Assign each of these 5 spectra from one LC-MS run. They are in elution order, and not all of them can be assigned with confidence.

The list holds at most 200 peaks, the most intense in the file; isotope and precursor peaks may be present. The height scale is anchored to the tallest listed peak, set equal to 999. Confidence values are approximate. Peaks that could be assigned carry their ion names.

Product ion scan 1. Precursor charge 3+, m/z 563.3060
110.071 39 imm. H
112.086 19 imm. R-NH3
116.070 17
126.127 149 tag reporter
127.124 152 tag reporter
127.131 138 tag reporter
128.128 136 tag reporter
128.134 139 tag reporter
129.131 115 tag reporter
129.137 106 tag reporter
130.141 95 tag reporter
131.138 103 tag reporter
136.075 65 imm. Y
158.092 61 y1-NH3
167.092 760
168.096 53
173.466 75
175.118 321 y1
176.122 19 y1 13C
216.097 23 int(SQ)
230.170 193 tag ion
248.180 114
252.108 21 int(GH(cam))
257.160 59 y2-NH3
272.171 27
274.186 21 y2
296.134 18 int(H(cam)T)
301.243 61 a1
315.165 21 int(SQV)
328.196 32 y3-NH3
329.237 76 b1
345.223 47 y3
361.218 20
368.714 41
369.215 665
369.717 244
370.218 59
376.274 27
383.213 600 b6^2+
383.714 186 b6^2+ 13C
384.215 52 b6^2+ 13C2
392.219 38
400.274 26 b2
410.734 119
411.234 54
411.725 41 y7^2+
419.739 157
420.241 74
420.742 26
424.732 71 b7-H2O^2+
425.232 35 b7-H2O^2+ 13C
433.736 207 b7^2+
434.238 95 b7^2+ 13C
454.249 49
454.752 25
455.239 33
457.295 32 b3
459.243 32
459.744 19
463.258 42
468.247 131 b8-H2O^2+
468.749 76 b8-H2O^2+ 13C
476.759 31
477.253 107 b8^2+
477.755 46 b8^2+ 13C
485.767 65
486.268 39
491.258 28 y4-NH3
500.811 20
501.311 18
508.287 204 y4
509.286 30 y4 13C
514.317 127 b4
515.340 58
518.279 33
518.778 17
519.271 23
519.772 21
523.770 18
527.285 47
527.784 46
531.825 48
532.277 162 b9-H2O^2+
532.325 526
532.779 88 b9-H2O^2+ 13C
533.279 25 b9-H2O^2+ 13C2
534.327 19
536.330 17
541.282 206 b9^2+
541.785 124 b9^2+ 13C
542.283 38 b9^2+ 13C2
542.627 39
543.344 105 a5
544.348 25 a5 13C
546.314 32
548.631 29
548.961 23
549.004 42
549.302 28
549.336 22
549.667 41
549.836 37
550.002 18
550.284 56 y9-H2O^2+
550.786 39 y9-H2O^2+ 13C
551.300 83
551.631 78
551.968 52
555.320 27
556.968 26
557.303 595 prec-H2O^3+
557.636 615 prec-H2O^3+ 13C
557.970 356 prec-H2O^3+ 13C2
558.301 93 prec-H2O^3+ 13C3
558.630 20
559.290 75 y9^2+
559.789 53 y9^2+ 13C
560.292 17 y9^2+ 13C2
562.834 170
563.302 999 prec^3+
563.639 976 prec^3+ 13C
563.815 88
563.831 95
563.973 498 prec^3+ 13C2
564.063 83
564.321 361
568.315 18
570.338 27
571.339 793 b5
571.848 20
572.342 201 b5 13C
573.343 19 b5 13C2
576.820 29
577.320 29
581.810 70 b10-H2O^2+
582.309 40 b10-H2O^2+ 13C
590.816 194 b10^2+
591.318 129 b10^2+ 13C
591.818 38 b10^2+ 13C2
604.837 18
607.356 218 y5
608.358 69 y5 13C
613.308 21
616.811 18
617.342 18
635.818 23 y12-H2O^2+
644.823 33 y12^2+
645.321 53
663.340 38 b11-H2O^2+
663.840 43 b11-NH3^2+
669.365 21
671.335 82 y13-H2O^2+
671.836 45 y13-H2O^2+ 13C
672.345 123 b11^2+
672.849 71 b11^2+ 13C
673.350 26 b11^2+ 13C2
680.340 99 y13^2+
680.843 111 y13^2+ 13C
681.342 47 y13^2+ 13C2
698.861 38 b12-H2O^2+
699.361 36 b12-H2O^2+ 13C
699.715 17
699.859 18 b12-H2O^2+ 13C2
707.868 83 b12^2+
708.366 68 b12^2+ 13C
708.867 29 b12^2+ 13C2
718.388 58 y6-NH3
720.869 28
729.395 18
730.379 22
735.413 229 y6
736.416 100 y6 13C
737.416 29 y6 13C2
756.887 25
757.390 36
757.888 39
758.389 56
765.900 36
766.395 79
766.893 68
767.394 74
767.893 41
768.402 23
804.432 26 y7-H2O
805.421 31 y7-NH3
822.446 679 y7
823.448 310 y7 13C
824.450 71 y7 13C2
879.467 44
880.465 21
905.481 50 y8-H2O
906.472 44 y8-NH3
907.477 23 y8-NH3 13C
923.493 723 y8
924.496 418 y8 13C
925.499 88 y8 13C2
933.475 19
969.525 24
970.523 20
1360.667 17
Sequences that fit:
#1 (tmt)-VAGGGH(cam)TSQVYAVR 90%
PTMs: a TMT 6/10/11-plex tag on the N-terminus and carbamidomethylation on H6
Mass error: -2.5 ppm
Bonds covered: 13 of 13
Protein match: 40S ribosomal protein S16-like protein (CTHT_0054540, G0SBR7)
Residues whose order the peaks leave open: none

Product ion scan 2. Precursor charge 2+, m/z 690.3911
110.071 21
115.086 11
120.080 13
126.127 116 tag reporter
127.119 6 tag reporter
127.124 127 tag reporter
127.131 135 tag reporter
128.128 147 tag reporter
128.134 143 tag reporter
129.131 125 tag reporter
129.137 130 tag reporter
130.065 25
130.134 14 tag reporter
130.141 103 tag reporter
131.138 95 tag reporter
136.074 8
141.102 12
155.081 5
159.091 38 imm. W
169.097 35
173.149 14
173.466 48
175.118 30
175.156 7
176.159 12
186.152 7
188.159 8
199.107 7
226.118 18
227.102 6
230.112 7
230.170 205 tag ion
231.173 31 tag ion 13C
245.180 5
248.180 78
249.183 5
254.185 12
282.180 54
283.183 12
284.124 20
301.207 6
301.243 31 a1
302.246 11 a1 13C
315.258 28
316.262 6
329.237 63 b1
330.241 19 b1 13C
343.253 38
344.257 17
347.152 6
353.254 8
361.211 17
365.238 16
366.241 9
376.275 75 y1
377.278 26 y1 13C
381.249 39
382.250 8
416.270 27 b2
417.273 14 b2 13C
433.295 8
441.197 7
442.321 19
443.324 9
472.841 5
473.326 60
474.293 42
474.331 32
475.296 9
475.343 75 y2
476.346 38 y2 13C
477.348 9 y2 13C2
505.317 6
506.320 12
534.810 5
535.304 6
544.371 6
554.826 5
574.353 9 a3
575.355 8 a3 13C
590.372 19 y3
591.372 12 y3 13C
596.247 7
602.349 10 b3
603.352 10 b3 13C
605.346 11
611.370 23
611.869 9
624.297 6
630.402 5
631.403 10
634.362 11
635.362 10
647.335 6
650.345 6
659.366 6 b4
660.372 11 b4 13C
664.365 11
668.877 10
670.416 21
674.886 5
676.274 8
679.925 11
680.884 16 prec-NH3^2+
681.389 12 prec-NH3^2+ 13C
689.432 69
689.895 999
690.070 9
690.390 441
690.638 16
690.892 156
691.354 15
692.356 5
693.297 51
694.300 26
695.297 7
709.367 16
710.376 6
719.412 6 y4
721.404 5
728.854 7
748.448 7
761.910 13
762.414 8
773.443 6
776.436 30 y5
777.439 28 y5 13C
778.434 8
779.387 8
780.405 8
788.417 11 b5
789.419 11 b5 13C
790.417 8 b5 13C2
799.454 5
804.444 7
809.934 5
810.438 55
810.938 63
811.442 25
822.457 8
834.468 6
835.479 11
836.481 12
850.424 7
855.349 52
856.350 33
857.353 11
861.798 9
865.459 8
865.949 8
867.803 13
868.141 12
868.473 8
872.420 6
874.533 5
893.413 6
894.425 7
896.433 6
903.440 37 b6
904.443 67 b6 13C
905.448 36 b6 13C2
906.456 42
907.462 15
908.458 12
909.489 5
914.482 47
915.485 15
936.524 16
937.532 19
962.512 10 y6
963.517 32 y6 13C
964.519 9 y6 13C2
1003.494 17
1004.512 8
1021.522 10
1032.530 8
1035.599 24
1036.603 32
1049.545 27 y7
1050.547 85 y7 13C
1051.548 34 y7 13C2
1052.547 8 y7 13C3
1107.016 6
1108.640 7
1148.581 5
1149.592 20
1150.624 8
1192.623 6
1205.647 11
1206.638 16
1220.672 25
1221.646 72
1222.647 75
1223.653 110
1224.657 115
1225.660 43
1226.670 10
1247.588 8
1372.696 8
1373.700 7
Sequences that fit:
#1 (tmt)-VSWGEDVK(tmt) as its M+2 isotope 99%
PTMs: a TMT 6/10/11-plex tag on the N-terminus and a TMT 6/10/11-plex tag on K8
Bonds covered: 7 of 7
Protein match: LEM-like domain-containing protein (CTHT_0059670, G0SET8)
Residues whose order the peaks leave open: none

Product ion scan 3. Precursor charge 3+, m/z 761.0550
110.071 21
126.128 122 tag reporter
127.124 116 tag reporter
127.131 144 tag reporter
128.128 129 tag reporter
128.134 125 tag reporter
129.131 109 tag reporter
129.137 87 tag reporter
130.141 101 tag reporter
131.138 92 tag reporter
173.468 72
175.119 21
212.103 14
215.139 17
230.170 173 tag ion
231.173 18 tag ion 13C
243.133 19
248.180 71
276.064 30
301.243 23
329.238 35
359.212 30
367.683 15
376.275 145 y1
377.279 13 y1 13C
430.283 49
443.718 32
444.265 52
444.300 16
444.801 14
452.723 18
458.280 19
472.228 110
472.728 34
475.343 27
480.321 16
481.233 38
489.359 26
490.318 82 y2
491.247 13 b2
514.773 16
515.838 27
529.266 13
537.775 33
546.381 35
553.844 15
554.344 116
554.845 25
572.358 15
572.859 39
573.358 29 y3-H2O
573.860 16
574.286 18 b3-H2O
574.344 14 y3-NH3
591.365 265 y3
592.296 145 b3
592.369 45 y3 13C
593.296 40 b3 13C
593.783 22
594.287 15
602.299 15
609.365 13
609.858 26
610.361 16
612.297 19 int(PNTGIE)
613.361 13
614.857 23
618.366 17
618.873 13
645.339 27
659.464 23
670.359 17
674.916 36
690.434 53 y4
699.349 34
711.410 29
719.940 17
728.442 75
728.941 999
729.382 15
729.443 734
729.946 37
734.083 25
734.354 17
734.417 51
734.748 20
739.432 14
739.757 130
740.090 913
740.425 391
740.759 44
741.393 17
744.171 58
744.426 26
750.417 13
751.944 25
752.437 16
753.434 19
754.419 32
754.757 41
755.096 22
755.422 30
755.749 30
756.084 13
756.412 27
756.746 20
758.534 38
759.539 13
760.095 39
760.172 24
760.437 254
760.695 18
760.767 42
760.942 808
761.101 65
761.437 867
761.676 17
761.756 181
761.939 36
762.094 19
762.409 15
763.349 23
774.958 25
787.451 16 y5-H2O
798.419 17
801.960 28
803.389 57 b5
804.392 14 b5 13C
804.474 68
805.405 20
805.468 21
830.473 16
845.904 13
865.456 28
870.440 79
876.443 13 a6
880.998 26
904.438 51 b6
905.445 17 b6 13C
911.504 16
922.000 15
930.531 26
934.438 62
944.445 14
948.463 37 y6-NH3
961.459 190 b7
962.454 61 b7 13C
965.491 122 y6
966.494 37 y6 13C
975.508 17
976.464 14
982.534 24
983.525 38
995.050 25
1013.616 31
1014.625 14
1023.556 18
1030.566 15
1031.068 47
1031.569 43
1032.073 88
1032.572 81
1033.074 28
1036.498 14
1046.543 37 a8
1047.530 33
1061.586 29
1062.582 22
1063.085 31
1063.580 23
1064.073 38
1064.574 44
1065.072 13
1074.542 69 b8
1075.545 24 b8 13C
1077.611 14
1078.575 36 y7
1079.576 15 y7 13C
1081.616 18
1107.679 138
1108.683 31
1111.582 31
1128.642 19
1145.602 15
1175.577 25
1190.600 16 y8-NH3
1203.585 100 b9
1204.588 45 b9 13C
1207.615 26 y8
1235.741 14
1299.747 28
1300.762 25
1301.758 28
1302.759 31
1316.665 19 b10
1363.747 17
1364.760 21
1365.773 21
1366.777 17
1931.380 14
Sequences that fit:
#1 (tmt)-C(cam)TTPNTGIEIC(cam)N(deam)VTNK(tmt) 99%
PTMs: a TMT 6/10/11-plex tag on the N-terminus, carbamidomethylation on C1, carbamidomethylation on C11, deamidation on N12 and a TMT 6/10/11-plex tag on K16
Mass error: -2.8 ppm
Bonds covered: 12 of 15
Protein match: C3H1-type domain-containing protein (CTHT_0018490, G0S2U2)
Residues whose order the peaks leave open: C1-T2, P4-N5, C11-N12

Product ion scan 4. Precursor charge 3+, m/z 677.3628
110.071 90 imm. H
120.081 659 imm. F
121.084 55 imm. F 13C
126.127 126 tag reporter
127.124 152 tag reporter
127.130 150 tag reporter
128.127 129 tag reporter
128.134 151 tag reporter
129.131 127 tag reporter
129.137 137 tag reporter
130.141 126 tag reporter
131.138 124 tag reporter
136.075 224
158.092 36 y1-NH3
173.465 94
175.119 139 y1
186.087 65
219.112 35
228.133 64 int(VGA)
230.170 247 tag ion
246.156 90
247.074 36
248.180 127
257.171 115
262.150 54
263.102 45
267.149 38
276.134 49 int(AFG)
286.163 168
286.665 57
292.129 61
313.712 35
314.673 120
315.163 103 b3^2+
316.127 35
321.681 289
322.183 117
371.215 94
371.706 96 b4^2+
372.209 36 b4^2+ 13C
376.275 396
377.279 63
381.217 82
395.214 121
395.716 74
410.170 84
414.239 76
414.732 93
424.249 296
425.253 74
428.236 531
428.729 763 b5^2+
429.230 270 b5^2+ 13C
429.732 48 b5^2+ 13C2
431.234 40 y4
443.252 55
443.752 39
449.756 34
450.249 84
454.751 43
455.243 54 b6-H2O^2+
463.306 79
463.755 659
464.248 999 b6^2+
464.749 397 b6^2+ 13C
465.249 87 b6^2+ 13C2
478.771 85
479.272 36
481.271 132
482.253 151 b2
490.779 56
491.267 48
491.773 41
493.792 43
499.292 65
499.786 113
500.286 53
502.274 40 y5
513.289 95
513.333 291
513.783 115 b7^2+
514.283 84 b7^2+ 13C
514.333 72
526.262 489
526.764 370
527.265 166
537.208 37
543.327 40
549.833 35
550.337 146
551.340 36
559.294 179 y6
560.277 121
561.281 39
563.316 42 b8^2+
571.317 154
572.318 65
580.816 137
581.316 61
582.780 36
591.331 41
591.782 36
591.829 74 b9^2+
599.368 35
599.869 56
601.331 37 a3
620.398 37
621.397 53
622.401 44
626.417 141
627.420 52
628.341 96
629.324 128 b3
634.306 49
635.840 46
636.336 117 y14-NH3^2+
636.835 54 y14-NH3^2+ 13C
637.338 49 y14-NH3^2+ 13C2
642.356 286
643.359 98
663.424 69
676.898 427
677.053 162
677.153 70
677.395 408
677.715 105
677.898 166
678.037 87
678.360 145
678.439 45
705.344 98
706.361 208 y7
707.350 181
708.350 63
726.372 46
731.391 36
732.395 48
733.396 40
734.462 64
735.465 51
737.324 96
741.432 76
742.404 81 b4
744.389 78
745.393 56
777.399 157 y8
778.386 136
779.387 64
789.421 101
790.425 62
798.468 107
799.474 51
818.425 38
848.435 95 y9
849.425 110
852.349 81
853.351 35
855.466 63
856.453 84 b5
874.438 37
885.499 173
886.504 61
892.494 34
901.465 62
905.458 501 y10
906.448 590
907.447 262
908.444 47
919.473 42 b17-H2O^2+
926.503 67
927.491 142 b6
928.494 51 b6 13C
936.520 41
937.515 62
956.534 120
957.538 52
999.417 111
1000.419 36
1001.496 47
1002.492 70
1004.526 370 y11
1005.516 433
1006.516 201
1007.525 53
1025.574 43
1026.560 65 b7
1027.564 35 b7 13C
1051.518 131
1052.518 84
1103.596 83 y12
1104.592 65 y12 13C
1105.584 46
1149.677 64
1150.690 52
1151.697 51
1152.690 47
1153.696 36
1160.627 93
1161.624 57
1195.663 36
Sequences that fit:
#1 (tmt)-N(deam)HFLNAVVGAAFGAAGQR 75%
#2 (tmt)-NHFLN(deam)AVVGAAFGAAGQR 20%
Same sequence; the site is what is uncertain.
Protein match: methylmalonate-semialdehyde dehydrogenase (CoA acylating) (CTHT_0053600, G0SBH5)

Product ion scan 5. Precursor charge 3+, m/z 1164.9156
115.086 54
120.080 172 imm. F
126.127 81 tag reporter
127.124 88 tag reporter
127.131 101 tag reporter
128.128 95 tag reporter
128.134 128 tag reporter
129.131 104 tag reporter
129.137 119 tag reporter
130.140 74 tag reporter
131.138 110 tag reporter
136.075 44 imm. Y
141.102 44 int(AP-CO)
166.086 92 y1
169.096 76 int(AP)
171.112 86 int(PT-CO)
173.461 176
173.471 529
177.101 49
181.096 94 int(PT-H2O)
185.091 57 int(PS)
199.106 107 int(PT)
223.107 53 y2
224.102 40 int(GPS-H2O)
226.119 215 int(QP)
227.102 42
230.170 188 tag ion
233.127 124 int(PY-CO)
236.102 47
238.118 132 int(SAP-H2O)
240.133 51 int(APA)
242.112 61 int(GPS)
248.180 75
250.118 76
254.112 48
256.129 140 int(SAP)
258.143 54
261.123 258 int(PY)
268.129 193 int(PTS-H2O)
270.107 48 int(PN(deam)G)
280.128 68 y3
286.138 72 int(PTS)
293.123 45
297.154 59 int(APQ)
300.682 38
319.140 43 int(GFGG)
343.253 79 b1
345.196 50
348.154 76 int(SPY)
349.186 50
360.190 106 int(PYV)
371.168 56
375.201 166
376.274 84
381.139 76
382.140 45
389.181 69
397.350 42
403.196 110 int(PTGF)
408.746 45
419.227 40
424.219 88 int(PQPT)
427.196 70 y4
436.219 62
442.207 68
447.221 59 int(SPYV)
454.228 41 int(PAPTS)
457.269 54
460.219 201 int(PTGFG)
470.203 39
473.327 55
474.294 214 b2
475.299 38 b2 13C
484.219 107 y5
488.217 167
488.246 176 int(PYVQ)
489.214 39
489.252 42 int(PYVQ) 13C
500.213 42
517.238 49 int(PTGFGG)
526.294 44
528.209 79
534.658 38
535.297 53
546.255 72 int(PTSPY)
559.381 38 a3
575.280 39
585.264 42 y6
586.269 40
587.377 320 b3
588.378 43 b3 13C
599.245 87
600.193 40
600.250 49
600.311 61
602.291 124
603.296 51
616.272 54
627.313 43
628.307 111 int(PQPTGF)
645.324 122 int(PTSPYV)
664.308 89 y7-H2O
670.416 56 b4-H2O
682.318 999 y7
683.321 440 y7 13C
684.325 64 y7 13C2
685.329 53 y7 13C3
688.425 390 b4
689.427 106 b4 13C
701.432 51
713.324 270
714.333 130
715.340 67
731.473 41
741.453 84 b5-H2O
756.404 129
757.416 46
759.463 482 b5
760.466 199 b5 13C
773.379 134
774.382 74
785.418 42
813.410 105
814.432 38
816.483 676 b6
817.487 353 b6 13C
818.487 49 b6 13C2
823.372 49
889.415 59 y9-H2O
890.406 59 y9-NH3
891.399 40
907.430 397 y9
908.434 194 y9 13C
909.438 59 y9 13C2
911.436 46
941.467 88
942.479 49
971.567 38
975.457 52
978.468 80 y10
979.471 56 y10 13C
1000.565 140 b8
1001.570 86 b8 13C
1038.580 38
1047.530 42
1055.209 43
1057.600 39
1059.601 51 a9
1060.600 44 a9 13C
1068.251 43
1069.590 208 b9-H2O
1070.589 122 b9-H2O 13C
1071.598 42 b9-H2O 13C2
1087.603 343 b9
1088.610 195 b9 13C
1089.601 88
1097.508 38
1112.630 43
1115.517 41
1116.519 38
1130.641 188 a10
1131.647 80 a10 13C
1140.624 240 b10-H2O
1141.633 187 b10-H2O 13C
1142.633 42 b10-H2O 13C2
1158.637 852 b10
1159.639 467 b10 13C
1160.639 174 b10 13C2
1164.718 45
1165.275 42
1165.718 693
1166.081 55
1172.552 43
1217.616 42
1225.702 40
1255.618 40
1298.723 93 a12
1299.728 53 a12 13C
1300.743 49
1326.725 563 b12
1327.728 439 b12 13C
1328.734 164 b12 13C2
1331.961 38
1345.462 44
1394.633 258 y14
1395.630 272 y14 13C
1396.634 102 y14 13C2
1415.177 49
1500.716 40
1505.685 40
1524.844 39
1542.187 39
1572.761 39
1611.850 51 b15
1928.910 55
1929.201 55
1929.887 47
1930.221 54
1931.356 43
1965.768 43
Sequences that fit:
#1 (tmt)-LMITAGPSSAPAPTSPYVQPN(deam)GFAPQPTGFGGF 90%
PTMs: a TMT 6/10/11-plex tag on the N-terminus and deamidation on N21
Mass error: -0.7 ppm
Bonds covered: 21 of 32
Protein match: Clathrin heavy chain (CTHT_0072960, G0SHQ1)
Residues whose order the peaks leave open: P7-S8, P11-A12, P13-S15, P16-Q19, P20-F23, P25-Q26

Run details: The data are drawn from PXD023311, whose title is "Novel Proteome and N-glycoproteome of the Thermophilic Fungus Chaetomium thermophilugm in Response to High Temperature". Organism: Thermochaetoides thermophila. Experimental condition: strain: CGMCC 3.17990; material: mycelium; medium: CCM medium; time: 3 days growth; temperature: 30, 50 and 55 °C mixed in one TMT set; fraction: 16. Proteolytic enzyme: trypsin. Acquisition: HCD on Q Exactive Plus.